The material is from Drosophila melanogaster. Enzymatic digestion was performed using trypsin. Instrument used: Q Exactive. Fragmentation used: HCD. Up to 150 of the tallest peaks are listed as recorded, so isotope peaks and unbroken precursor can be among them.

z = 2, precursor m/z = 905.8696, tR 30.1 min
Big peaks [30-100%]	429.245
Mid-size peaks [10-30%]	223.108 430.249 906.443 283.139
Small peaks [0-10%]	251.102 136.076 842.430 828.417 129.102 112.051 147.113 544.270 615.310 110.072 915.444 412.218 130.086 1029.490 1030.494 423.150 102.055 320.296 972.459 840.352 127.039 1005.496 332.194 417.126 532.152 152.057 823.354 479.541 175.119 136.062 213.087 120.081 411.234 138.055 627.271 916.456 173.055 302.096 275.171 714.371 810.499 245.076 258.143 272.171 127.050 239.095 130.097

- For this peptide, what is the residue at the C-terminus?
  Lysine, i.e. K.

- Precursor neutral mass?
  (m/z − 1.00728) × 2 = 1809.725 Da.

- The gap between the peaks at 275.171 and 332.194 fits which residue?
  Gap 57.023: glycine (G), residue mass 57.021.

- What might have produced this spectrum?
  * SYGDEDDGGSGGVADPGQK | 99%

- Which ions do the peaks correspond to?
  - 102.055: imm E
- 129.102: y1-H2O
- 130.086: y1-NH3
- 136.076: imm Y
- 147.113: y1
- 173.055: internal-GD
- 213.087: internal-DP
- 223.108: a2
- 245.076: internal-DE
- 251.102: b2
- 258.143: y2-NH3
- 275.171: y2
- 283.139: internal-PGQ
- 302.096: internal-GDE
- 332.194: y3
- 411.234: y4-H2O
- 412.218: y4-NH3
- 417.126: internal-GDED
- 423.150: b4
- 429.245: y4
- 430.249: y4 13C
- 544.270: y5
- 615.310: y6
- 714.371: y7
- 828.417: y9
- 915.444: y10
- 916.456: y10 13C
- 972.459: y11
- 1029.490: y12
- 1030.494: y12 13C